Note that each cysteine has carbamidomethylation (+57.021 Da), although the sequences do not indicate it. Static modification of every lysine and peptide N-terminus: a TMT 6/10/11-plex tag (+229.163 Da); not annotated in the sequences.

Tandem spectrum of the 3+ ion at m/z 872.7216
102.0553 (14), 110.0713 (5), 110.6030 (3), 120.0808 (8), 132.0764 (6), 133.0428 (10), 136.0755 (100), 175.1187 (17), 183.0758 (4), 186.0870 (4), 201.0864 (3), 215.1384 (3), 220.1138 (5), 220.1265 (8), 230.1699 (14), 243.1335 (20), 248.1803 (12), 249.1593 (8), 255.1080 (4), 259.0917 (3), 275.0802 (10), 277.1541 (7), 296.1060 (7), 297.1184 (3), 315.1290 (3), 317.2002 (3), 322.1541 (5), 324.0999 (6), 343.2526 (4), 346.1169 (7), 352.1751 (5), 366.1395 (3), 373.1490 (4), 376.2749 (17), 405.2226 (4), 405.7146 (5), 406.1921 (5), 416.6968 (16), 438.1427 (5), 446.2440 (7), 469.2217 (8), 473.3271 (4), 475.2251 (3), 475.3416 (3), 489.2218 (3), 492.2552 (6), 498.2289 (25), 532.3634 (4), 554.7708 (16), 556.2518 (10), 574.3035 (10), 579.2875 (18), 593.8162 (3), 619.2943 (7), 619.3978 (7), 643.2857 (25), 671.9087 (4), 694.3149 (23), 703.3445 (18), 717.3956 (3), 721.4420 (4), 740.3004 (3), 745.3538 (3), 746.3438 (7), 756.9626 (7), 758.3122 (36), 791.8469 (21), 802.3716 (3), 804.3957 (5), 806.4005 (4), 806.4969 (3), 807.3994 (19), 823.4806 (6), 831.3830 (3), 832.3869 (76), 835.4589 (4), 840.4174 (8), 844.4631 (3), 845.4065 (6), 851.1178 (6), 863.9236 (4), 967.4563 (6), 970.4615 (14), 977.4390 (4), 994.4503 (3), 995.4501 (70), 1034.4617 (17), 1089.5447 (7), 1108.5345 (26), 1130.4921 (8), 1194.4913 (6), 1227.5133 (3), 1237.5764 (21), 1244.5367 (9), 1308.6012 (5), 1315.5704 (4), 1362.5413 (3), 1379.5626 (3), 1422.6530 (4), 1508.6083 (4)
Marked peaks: [(175.1187, "y1"), (322.1541, "y2"), (469.2217, "y3"), (556.2518, "y4"), (643.2857, "y5"), (758.3122, "y6"), (1034.4617, "y8"), (1194.4913, "y9"), (1379.5626, "y11"), (1508.6083, "y12"), (317.2002, "b1"), (446.2440, "b2"), (574.3035, "b3"), (703.3445, "b4"), (832.3869, "b5"), (995.4501, "b6"), (1108.5345, "b7"), (1237.5764, "b8"), (1308.6012, "b9"), (1422.6530, "b10"), (405.2226, "y3-CH4SO"), (492.2552, "y4-CH4SO"), (579.2875, "y5-CH4SO"), (694.3149, "y6-CH4SO"), (740.3004, "y6-H2O"), (807.3994, "y7-CH4SO"), (970.4615, "y8-CH4SO"), (1130.4921, "y9-CH4SO"), (1244.5367, "y10-CH4SO"), (1315.5704, "y11-CH4SO"), (1362.5413, "y11-NH3"), (977.4390, "b6-H2O"), (804.3957, "a5"), (967.4563, "a6"), (183.0758, "internal-EA-H2O"), (186.0870, "internal-AN"), (201.0864, "internal-EA"), (215.1384, "internal-LE-CO"), (243.1335, "internal-LE"), (249.1593, "internal-YL-CO"), (259.0917, "internal-EE"), (275.0802, "internal-NC"), (277.1541, "internal-YL"), (296.1060, "internal-CY-CO"), (297.1184, "internal-EAN-H2O"), (315.1290, "internal-EAN"), (324.0999, "internal-CY"), (346.1169, "internal-ANC"), (438.1427, "internal-NCY"), (102.0553, "immonium E"), (120.0808, "immonium F"), (133.0428, "immonium C(cam)"), (136.0755, "immonium Y"), (230.1699, "intact tag")]
Rank 1: SEQEEYLEANCYIDSSFM(ox)R, probability 0.99
PTMs: oxidation on M18
Molecular formula: C108[13C]4H167N26[15N]O41S2
Mass error: +2.7 ppm
Intensity explained: 72%
Cleavages seen: 17 of 18
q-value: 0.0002
Source protein: Aliphatic sulfonate ABC transporter (DQK91_10350, A0A6P1ZJ64)
Location: 323-341
Order taken from the database: Y12-I13

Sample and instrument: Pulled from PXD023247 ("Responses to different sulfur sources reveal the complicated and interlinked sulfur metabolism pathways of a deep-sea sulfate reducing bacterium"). The sample was prepared from Oceanidesulfovibrio marinus. Protease: trypsin. The instrument was Q Exactive Plus, and the fragmentation method was HCD.